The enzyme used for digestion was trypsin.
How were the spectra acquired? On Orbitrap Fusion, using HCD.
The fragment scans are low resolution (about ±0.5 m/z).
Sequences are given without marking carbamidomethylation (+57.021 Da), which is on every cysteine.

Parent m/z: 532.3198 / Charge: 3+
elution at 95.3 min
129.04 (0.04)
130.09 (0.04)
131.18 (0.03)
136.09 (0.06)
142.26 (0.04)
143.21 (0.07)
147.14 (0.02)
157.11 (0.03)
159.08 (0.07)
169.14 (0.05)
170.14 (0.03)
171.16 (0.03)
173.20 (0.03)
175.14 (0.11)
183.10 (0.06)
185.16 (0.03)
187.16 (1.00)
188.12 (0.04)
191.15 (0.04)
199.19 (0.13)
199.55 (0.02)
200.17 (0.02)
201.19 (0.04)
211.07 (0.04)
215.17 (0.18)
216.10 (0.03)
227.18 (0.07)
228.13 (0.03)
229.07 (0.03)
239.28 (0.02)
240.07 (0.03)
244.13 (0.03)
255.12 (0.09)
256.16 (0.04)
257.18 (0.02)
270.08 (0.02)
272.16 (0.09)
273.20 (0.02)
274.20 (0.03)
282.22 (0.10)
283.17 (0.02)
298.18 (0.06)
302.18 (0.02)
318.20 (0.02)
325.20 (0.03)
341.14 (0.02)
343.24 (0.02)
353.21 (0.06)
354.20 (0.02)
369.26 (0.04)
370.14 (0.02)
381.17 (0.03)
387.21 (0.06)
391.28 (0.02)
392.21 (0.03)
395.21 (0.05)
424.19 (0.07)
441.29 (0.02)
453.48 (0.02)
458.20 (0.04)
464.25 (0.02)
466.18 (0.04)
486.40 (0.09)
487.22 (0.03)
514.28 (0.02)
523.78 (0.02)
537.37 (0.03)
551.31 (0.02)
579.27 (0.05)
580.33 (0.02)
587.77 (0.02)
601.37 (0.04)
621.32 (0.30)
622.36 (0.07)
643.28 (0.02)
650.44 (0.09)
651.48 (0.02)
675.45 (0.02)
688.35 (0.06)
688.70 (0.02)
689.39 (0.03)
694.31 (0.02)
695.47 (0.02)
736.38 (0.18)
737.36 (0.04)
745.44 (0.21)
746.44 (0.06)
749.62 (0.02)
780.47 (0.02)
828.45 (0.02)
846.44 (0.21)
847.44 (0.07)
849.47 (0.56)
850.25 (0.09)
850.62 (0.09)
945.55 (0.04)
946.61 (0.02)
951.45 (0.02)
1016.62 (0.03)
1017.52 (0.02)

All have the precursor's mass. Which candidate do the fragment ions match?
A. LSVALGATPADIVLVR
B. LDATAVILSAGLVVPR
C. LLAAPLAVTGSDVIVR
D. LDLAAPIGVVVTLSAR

Answer: C (LLAAPLAVTGSDVIVR).

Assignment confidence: 99%
Ions assigned: 745.44 -> y7, 846.44 -> y8, 199.19 -> a2, 175.14 -> y1, 650.44 -> b7, 486.40 -> y4, 227.18 -> b2, 847.44 -> y8 M+1, 387.21 -> y3, 746.44 -> y7 M+1, 298.18 -> b3, 688.35 -> y6, 601.37 -> y5, 945.55 -> y9, 487.22 -> y4 M+1, 274.20 -> y2, 1016.62 -> y10, 157.11 -> y1-18, 1017.52 -> y10 M+1, 946.61 -> y9 M+1, 651.48 -> b7 M+1